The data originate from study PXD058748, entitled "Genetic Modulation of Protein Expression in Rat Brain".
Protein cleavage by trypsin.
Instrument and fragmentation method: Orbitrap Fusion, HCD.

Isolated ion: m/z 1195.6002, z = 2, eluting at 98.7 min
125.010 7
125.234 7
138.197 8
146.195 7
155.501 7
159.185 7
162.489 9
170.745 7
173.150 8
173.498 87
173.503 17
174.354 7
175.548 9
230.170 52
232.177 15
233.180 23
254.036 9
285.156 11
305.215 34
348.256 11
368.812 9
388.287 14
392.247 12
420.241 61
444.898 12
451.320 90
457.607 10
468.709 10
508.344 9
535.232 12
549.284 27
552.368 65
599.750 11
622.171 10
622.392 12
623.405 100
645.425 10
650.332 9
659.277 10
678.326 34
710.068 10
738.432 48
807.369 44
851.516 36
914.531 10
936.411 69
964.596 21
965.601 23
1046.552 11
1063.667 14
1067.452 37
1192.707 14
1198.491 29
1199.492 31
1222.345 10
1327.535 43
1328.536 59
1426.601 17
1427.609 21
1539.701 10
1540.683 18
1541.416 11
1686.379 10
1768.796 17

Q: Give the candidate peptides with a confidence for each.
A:
* [TMTpro]-DEEEEMMEVLLDATK[TMTpro] (near certain)

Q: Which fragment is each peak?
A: intact tag 305.22 | a1+ 392.25 | b1+ 420.24 | y1+ 451.32 | b2+ 549.28 | y2+ 552.37 | y3+ 623.41 | a3+ 650.33 | b3+ 678.33 | y4+ 738.43 | b4+ 807.37 | y5+ 851.52 | b5+ 936.41 | y6+ 964.60 | y6+ M+1 965.60 | y7+ 1063.67 | b6+ 1067.45 | y8+ 1192.71 | b7+ 1198.49 | b7+ M+1 1199.49 | b8+ 1327.54 | b8+ M+1 1328.54 | b9+ 1426.60 | b9+ M+1 1427.61

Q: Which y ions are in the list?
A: y1, y2, y3, y4, y5, y6, y7 and y8.

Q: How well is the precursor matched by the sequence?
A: The calculated m/z equals 1195.6018; accordingly, the error equals -1.3 ppm.

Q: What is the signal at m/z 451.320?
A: Ion: y1+. m/z: 451.320. Corresponds to the last residue (K), charge 1+.